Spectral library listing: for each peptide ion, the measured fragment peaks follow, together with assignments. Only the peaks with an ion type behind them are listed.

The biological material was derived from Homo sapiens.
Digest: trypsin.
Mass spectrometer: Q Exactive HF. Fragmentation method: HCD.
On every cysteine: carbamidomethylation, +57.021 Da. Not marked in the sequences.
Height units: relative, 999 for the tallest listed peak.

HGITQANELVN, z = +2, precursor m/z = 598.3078
133.061 659 y1
195.088 66 b2
215.102 91 y2-17
232.129 246 y2
304.663 95 b6^2
381.224 323 a4
409.217 68 b4
426.204 281 b8^2
537.278 184 b5
608.314 329 b6
722.355 297 b7
823.408 89 a8
833.390 79 b8-18
851.401 999 b8
936.491 132 a9
947.467 73 b9-17
964.487 472 b9
Estimated probability: 0.99

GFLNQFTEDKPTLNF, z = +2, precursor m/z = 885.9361
120.081 999 immonium F
166.087 147 y1
177.102 795 a2
205.097 825 b2
263.103 303 y2-17
280.129 403 y2
294.181 122 int. PTL-18
312.193 148 int. PTL
318.181 357 b3
346.122 91 int. TED
356.194 211 int. LNQ
390.177 155 int. NQF
426.236 189 int. PTLN
432.223 211 b4
543.257 153 b5-17
560.283 220 b5
591.314 661 y5
690.325 97 b6-17
707.352 113 b6
719.409 258 y6
834.435 177 y7
963.476 133 y8
1046.514 102 y9-18
1047.509 156 y9-17
1064.524 527 y9
1194.574 120 y10-17
1211.592 382 y10
1339.653 86 y11
1453.707 78 y12
Estimated probability: 0.99

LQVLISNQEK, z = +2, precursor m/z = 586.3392
129.102 150 y1-18
130.086 46 y1-17
147.113 100 y1
173.129 17 int. IS-28
183.112 33 int. IS-18
185.165 54 int. VL-28
199.181 39 int. LI-28
200.139 43 int. QV-28
201.124 29 int. IS
202.083 36 int. SN
213.159 68 int. VL
214.155 47 a2
225.123 205 b2-17
227.176 32 int. LI
228.134 47 int. QV
242.150 999 b2
243.109 43 int. NQ
258.109 45 int. QE
258.145 40 y2-18
276.155 22 y2
323.207 15 b3-18
324.192 43 b3-17
326.243 20 int. VLI
330.142 55 int. SNQ
341.218 241 b3
386.205 42 y3-18
387.187 56 y3-17
404.212 67 y3
428.251 16 int. LISN
437.277 16 b4-17
443.226 17 int. ISNQ
454.301 28 b4
459.185 48 int. SNQE
501.230 25 y4-17
518.257 97 y4
520.791 63 y9-18^2
588.262 63 y5-17
605.289 445 y5
700.365 15 y6-18
701.351 27 y6-17
718.373 358 y6
831.458 492 y7
912.515 18 y8-18
913.501 42 y8-17
930.525 543 y8
1041.557 73 y9-17
1058.578 14 y9
Estimated probability: 0.99

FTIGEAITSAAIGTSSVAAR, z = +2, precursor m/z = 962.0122
120.081 105 immonium F
175.119 118 y1
197.128 170 int. TI-18
215.139 240 int. TI
249.123 205 b2
258.109 150 int. GEA
344.198 92 b3-18
371.192 177 int. IGEA
691.370 107 y7
748.396 429 y8
861.480 276 y9
932.517 383 y10
1003.555 276 y11
1090.591 480 y12
1191.634 999 y13
1304.712 522 y14
1375.758 313 y15
1561.828 231 y17
Estimated probability: 0.99